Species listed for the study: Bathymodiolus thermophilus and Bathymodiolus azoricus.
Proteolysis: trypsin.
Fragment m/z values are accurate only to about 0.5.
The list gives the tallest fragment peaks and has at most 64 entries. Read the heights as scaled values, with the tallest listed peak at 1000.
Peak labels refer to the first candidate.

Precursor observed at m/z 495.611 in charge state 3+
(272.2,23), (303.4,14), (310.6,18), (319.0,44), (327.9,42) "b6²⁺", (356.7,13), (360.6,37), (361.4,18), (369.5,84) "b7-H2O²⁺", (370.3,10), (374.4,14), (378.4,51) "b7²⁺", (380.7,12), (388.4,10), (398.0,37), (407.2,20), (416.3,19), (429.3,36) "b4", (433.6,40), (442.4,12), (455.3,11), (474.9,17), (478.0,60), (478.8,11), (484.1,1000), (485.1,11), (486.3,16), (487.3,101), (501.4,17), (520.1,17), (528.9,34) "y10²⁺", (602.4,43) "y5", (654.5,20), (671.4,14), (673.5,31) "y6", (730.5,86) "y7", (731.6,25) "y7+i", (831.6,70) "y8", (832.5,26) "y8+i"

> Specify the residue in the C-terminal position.
Lysine, symbol K.

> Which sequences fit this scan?
TGRNPQTGATIQIK
Assignment confidence: 0.99

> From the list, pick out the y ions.
y5, y6, y7, y8 and y10.